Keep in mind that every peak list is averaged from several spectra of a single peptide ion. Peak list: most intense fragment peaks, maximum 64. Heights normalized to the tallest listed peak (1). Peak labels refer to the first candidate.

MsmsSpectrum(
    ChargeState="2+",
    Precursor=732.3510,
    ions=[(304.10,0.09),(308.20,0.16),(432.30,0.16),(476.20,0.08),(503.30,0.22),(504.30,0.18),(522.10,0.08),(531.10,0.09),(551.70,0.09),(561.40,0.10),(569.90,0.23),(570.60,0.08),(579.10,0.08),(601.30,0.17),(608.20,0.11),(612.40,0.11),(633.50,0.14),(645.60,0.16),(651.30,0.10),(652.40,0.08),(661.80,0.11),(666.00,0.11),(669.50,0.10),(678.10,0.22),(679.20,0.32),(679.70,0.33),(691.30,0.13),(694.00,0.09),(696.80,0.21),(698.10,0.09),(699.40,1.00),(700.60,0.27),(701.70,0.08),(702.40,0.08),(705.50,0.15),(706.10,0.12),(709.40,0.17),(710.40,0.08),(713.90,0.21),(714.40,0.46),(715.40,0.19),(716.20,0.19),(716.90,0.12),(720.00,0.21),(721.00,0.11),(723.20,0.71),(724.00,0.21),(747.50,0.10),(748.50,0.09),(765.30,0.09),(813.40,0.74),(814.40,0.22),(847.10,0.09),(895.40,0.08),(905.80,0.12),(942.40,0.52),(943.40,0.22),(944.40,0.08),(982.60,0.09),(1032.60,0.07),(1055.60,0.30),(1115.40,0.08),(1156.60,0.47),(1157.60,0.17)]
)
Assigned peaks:
699.40 → y6
813.40 → y7
723.20 → parent-H2O 2+
942.40 → y8
1156.60 → y10
1055.60 → y9
700.60 → y6 iso1
503.30 → y4
814.40 → y7 iso1
1157.60 → y10 iso1
308.20 → b2
432.30 → y3
651.30 → b5
765.30 → b6
304.10 → y2
522.10 → b4
579.10 → y10 2+
1032.60 → b9
Putative IDs:
- FC[Carbamidomethyl]TIENPVAQER: 99%
Modified residues: carbamidomethylation on C2; Formula: C62H98N18O21S; Theoretical neutral mass: 1462.6875 Da; Share of listed intensity explained: 45%; Bond coverage: 8 of 11; From protein: Ras GTPase-activating-like protein rng2 (rng2, O14188); Residues: 1198-1209; Taxon: Schizosaccharomyces pombe; Stretches of unproven order: F1-C2, P7-V8, E11-R12

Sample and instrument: The origin of the sample is Schizosaccharomyces pombe. Fragmentation technique: CID. The fragment scans are low resolution (about ±0.5 m/z).